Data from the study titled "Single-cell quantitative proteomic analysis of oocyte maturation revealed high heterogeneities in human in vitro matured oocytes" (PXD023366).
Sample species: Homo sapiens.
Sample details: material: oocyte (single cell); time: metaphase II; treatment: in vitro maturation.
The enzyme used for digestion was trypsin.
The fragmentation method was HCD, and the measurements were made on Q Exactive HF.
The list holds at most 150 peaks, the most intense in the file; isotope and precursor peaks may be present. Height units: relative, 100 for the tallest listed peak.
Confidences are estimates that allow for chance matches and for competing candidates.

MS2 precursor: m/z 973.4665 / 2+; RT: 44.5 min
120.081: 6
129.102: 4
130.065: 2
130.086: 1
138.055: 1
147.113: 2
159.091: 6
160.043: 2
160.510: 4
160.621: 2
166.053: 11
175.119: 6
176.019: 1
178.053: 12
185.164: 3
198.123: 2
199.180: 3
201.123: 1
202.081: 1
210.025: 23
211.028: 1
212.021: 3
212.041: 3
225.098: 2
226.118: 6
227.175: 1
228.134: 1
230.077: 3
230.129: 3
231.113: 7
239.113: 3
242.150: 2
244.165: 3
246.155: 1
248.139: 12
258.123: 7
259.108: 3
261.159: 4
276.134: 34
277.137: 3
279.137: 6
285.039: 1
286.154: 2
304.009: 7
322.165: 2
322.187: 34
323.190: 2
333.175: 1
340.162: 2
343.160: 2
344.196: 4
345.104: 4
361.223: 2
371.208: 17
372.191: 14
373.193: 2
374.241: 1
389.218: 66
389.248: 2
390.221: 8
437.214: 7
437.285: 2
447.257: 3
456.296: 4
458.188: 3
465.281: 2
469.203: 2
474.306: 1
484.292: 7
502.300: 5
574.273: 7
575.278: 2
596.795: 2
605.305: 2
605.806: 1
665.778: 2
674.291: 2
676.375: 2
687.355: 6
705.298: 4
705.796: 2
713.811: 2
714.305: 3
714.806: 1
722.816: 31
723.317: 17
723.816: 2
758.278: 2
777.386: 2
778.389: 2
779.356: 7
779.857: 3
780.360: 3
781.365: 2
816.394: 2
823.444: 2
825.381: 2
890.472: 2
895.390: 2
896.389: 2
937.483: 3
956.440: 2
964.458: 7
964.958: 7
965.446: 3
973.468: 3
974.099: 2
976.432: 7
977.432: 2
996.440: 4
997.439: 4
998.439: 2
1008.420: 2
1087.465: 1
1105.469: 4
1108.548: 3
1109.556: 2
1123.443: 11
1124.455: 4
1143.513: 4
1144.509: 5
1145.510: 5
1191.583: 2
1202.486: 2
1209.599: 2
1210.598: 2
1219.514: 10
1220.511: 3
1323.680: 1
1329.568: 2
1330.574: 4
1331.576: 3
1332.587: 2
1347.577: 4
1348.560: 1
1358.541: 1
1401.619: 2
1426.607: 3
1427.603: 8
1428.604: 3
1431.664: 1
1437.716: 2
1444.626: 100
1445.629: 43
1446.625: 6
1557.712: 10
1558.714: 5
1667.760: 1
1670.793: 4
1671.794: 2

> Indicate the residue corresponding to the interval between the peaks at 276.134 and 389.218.
Taking the difference yields 113.084, in agreement with leucine or isoleucine (L/I), residue mass 113.084.

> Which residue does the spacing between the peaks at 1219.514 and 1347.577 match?
The gap amounts to 128.063; the matching residue is glutamine (Q) at residue mass 128.059.

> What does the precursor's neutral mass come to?
The value is 1944.918 Da, the product of (m/z − 1.00728) and 2.

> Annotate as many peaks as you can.
1444.626 [y11], 389.218 [b3], 1445.629 [y11 isotope], 322.187 [y2], 276.134 [b2], 722.816 [y11++], 371.208 [b3-H2O], 723.317 [y11++ isotope], 372.191 [b3-NH3], 248.139 [a2], 1219.514 [y9], 1557.712 [y12], 1427.603 [y11-NH3], 390.221 [b3 isotope], 964.458 [p-H2O++], 976.432 [y7], 258.123 [b2-H2O], 437.214 [y3], 964.958 [p-H2O++ isotope], 484.292 [b4-H2O], 574.273 [y4], 779.356 [y12++], 1446.625 [y11 2nd isotope], 120.081 [immonium F], 175.119 [y1], 687.355 [y5], 226.118 [int(PQ)], 1558.714 [y12 isotope], 502.300 [b4], 1105.469 [y8], 1670.793 [y13], 261.159 [int(FL)], 1347.577 [y10], 779.857 [y12++ isotope], 1428.604 [y11-NH3 isotope], 277.137 [b2 isotope], 259.108 [b2-NH3], 199.180 [int(LL-CO)], 1220.511 [y9 isotope], 714.305 [y11-NH3++], 780.360 [y12++ 2nd isotope], 1426.607 [y11-H2O], 973.468 [p++], 469.203 [int(PQNE)], 323.190 [y2 isotope], 361.223 [a3], 1671.794 [y13 isotope], 723.816 [y11++ 2nd isotope], 713.811 [y11-H2O++], 977.432 [y7 isotope], 1329.568 [y10-H2O], 1202.486 [y9-NH3], 198.123 [int(PQ-CO)], 758.278 [int(PQNEC(cam)E)], 674.291 [y10++], 665.778 [y10-NH3++], 816.394 [y6], 340.162 [int(PQN)], 575.278 [y4 isotope], 823.444 [b7-H2O], 373.193 [b3-NH3 isotope], 474.306 [a4], 1087.465 [y8-H2O], 714.806 [y11-NH3++ isotope], 227.175 [int(LL)], 374.241 [int(FLL)]

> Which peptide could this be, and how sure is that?
QFLLPQNEC(cam)ELHDFR
How sure: firm

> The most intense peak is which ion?
You are looking at y11 at m/z 1444.626, which corresponds to the last 11 residues (PQNECELHDFR), charge 1+.